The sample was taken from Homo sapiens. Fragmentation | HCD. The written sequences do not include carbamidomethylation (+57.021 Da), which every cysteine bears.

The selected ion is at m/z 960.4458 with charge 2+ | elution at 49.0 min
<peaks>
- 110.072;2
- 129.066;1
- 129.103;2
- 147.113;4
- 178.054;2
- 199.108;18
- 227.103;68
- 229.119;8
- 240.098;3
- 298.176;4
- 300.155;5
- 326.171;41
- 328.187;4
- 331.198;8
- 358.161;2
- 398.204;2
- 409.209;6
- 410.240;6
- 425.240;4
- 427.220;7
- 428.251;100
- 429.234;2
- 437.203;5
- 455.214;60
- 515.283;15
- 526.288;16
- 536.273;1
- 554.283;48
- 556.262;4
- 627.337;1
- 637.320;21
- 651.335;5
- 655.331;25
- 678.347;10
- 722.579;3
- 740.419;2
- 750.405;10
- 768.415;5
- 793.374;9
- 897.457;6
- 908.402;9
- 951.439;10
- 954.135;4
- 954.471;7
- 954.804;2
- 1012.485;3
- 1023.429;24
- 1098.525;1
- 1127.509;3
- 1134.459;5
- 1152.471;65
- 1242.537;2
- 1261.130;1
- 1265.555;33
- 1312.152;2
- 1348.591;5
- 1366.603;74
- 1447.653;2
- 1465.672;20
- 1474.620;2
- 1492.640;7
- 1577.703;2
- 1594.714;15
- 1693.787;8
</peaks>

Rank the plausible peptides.
- PEVEVTIEDDDYSPPSK, probability 99%

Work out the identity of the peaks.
[(147.113, "y1"), (331.198, "y3"), (428.251, "y4"), (515.283, "y5"), (678.347, "y6"), (793.374, "y7"), (908.402, "y8"), (1023.429, "y9"), (1152.471, "y10"), (1265.555, "y11"), (1366.603, "y12"), (1465.672, "y13"), (1594.714, "y14"), (1693.787, "y15"), (227.103, "b2"), (326.171, "b3"), (455.214, "b4"), (554.283, "b5"), (655.331, "b6"), (768.415, "b7"), (897.457, "b8"), (1012.485, "b9"), (1127.509, "b10"), (1242.537, "b11"), (1492.640, "b13"), (129.103, "y1-H2O"), (410.240, "y4-H2O"), (1134.459, "y10-H2O"), (1348.591, "y12-H2O"), (1447.653, "y13-H2O"), (437.203, "b4-H2O"), (536.273, "b5-H2O"), (637.320, "b6-H2O"), (750.405, "b7-H2O"), (1474.620, "b13-H2O"), (199.108, "a2"), (298.176, "a3"), (427.220, "a4"), (526.288, "a5"), (627.337, "a6"), (740.419, "a7"), (951.439, "precursor-H2O²⁺"), (229.119, "internal-EV"), (328.187, "internal-VEV"), (358.161, "internal-EVE"), (429.234, "internal-VEVT")]

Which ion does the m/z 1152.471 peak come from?
At m/z 1152.471 the ion is y10, which denotes the last 10 residues (EDDDYSPPSK), charge 1+.

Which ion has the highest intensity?
The identity of the m/z 428.251 peak is y4: the last 4 residues (PPSK), charge 1+.

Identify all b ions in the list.
b2, b3, b4, b5, b6, b7, b8, b9, b10, b11 and b13.

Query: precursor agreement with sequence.
Calculated m/z 960.4415 implies an error of +4.5 ppm.